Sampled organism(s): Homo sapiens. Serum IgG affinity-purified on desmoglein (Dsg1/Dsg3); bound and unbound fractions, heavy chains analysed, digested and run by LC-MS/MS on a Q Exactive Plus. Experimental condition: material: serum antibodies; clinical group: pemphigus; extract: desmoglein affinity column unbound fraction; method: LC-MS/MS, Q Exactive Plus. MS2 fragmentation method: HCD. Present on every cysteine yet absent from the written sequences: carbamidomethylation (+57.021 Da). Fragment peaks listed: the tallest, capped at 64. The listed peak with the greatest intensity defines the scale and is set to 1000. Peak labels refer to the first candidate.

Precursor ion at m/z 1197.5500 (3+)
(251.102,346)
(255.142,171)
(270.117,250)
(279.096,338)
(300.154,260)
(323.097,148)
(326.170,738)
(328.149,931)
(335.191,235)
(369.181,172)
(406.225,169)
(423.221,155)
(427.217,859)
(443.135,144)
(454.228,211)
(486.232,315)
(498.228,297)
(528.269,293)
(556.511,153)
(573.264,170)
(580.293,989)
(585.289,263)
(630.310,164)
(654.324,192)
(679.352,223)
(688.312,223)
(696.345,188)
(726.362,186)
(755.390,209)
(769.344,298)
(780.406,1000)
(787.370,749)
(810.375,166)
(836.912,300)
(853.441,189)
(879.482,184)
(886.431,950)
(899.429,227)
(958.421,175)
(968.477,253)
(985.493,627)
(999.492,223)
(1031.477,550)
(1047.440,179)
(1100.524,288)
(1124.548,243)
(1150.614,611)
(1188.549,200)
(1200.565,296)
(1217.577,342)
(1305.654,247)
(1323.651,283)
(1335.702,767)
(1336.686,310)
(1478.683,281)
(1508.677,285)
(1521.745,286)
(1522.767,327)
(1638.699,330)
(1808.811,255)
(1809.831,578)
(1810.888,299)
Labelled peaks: y2 270.117 | y3 369.181 | y4 498.228 | y6 654.324 | y7 769.344 | y9 1031.477 | y10 1217.577 | y12 1478.683 | b3 328.149 | b4 427.217 | b5 528.269 | b7 787.370 | b8 886.431 | b9 985.493 | b10 1100.524 | a3 300.154 | int PEV 326.170 | int PEVQ 454.228
First choice: TPEVTCVVVDVSQEDPEVQFNWYVDGVEVHN picked at isotope +1 (tentative, 60%) / TPEVTCVVVDVSQEDPEVQ[Deamidated]FNWYVDGVEVHN (doubtful, 15%) / TPEVTCVVVDVSQ[Deamidated]EDPEVQFNWYVDGVEVHN (doubtful, 10%)
Measured neutral mass: 3589.628 Da (M+1 peak)